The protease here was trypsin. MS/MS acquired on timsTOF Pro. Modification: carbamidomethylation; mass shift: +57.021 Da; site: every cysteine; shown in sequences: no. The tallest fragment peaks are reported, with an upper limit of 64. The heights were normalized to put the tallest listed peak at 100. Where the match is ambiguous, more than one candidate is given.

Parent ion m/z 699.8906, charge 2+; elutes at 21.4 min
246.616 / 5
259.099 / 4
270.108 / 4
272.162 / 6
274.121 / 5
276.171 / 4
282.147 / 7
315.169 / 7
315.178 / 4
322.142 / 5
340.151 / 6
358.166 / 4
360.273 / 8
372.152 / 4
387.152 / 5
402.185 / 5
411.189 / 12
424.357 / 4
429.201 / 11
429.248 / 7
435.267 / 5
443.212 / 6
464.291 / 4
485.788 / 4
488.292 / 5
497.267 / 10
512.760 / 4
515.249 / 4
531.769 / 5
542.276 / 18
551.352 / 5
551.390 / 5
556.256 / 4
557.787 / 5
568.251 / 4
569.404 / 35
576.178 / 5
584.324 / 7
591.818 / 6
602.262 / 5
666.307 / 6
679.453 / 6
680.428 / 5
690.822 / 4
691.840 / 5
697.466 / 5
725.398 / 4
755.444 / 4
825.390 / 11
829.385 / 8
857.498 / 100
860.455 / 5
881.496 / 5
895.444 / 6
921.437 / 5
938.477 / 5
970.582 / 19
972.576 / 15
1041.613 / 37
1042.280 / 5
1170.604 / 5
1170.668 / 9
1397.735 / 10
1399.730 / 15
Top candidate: EVEAICQPIIVK [99%]
Molecular formula: C62H107N15O19S
Mass error: +5.6 ppm
Cleavages seen: 6 of 11
Protein: Endoplasmic reticulum chaperone BIP (BIP, A0A509AJG0)
Taxon: Plasmodium berghei
Neutral mass: 1397.767 Da
Residues the ladder does not order: E1-V2, P8-K12
Annotated peaks:
- y7, 857.50
- y9, 1041.61
- y5, 569.40
- y8, 970.58
- b5, 542.28
- b4-18, 411.19
- b4, 429.20
- y10, 1170.67
- y7^2, 429.25
- b3-18, 340.15
- y6-17, 680.43
- y6, 697.47
- int(ICQ), 402.19
- b3, 358.17
- y8^2, 485.79